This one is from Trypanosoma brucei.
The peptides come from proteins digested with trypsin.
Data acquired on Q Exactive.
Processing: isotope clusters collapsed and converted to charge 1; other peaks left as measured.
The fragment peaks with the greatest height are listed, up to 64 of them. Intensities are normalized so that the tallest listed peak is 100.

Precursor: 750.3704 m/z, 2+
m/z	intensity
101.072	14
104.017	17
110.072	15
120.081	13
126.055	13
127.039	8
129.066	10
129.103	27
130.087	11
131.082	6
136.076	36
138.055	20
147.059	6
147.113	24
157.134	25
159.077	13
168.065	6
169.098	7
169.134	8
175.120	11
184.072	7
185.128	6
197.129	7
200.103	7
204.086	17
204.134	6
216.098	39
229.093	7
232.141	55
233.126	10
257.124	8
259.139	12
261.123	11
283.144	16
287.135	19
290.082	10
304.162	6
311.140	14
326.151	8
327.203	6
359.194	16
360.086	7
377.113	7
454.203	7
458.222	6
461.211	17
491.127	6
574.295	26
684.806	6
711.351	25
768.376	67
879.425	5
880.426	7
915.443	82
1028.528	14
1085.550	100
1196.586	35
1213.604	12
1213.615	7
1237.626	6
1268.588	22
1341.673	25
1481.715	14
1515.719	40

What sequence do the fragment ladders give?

Precursor: m/z 750.3704; charge: 2+; neutral mass: 1498.726 Da.

y ladder from the C-terminus, baseline water + proton = 19.018:
y1 175.120: +156.102 = R
y2 232.141: +57.021 = G
y4 461.211: +229.070 = a gap that could be D + N
y5 574.295: +113.084 = L/I
y6 711.351: +137.056 = H
y7 768.376: +57.025 = G
y8 915.443: +147.067 = F
y9 1028.528: +113.085 = L/I
y10 1085.550: +57.022 = G
y11 1213.604: +128.054 = Q
y(n) 1341.673: +128.069 = a gap that could be Q, or A + G
Taking the last y ion from MH+ leaves 158.06 = a gap that could be A + S, or G + T

b series, N-terminal residue first, counted from a proton (1.007):
b2 159.077: +158.070 = a gap that could be A + S, or G + T
b3 216.098: +57.021 = G
b4 287.135: +71.037 = A

That gives [158.070]GAQGLFGHL[229.070]GR; these steps do not settle the rest. L = Leu or Ile.

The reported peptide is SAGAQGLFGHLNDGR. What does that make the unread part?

The gap of 158.070 is SA, calculated 158.069.
The gap of 229.070 is ND, calculated 229.070.
The peptide's calculated mass is 1498.728 Da.

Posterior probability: 0.99
Ions assigned:
y1	175.120
y2	232.141
y4	461.211
y5	574.295
y6	711.351
y7	768.376
y8	915.443
y8++	458.222
y9	1028.528
y10	1085.550
y11	1213.604
y13	1341.673
b2	159.077
b3	216.098
b4	287.135
y11-NH3	1196.586
b6-H2O	454.203
a2	131.082
a4	259.139
internal AG	129.066
internal AQ	200.103
internal GAQ	257.124
immonium Q	101.072
immonium H	110.072
immonium F	120.081